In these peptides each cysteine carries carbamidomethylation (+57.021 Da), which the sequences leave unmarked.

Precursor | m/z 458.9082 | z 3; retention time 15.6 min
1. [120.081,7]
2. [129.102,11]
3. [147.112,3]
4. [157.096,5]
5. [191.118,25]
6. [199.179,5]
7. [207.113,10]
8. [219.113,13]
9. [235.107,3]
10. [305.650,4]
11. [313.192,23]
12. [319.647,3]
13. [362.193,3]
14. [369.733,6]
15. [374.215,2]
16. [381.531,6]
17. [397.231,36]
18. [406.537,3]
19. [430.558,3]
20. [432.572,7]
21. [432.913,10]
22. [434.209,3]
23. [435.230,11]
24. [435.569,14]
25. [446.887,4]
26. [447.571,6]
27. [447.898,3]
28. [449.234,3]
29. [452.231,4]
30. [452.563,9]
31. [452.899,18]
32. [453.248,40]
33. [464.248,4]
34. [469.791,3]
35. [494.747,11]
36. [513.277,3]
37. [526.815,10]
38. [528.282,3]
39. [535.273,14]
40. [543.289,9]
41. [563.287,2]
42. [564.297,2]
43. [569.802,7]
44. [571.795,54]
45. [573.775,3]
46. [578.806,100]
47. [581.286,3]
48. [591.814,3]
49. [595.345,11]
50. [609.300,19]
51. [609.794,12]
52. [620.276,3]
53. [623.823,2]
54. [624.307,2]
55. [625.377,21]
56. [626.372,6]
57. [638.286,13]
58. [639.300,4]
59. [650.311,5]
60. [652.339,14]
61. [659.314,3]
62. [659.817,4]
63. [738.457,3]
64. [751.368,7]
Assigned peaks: 147.11 [y1] | 513.28 [y4] | 543.29 [y9^2] | 578.81 [y10^2] | 652.34 [y11^2] | 435.23 [y11^3] | 219.11 [b2] | 129.10 [y1-H2O] | 569.80 [y10-H2O^2] | 191.12 [a2] | 452.90 [precursor-H2O^3] | 120.08 [Imm-F]
Peptide candidates:
- AFAERSSLTQHK (confidence 99%)
Modifications: none
Theoretical neutral mass: 1373.7052 Da
Precursor mass error: -1.7 ppm
Explained intensity: 33%
Precursor neutral mass: 1373.703 Da
Order not fixed by the main ion series: E4-L8, T9-H11
Probably mixed in: ADHNTVLPKQPR, 3+, precursor 459.25. Ions: 625.38 [y5] | 638.29 [b6] | 738.46 [y6] | 751.37 [b7]

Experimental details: The fragments were produced by HCD. The sample consists of synthetic peptides.